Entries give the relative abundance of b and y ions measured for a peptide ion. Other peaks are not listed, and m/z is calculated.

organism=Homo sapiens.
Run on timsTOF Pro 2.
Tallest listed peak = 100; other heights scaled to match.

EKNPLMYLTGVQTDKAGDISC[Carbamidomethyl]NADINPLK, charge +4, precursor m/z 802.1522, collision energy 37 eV
291.666;58.3 <b5²⁺>
357.250;54.5 <y3>
372.188;43.9 <b3>
438.718;32.6 <b7²⁺>
469.241;20.5 <b4>
471.293;51.5 <y4>
522.761;44.7 <y9²⁺>
566.277;28.0 <y10²⁺>
584.377;100.0 <y5>
623.829;28.8 <b11²⁺>
680.332;20.5 <y12²⁺>
699.404;47.7 <y6>
713.365;31.1 <b6>
738.382;18.2 <b13²⁺>
770.441;47.0 <y7>
808.409;30.3 <y15²⁺>
876.428;45.5 <b7>
884.484;55.3 <y8>
916.446;15.9 <y17²⁺>
923.972;8.3 <b17²⁺>
980.476;16.7 <y18²⁺>
981.485;46.2 <b18²⁺>
989.512;18.2 <b8>
1030.010;42.4 <y19²⁺>
1038.027;7.6 <b19²⁺>
1044.514;26.5 <y9>
1058.521;9.1 <y20²⁺>
1090.560;8.3 <b9>
1109.044;20.5 <y21²⁺>
1131.546;16.7 <y10>
1161.559;8.3 <b21²⁺>
1244.630;7.6 <y11>
1246.650;26.5 <b11>
1247.118;8.3 <y23²⁺>
1311.612;31.1 <b24²⁺>
1312.638;15.9 <y24²⁺>
1416.679;7.6 <y13>
1615.811;20.5 <y15>

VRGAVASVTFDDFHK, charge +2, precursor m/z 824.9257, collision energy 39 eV
284.172;56.6 <y2>
313.198;43.4 <b3>
384.235;65.1 <b4>
431.240;51.9 <y3>
546.267;74.5 <y4>
641.373;88.7 <b7>
661.294;52.8 <y5>
808.362;51.9 <y6>
841.489;100.0 <b9>
988.557;61.3 <b10>
1008.479;12.3 <y8>
1103.584;50.0 <b11>
1166.548;70.8 <y10>
1218.611;19.8 <b12>
1265.616;9.4 <y11>
1365.680;21.7 <b13>
1393.675;16.0 <y13>

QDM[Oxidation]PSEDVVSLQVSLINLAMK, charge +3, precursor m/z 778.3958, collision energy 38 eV
391.128;39.6 <b3>
462.274;9.9 <y4>
488.181;21.8 <b4>
576.317;100.0 <y5>
689.401;11.9 <y6>
802.486;42.6 <y7>
819.283;51.5 <b7>
889.518;43.6 <y8>
918.351;44.6 <b8>
988.586;10.9 <y9>
1017.419;30.7 <b9>
1116.645;30.7 <y10>
1229.729;10.9 <y11>
1316.761;47.5 <y12>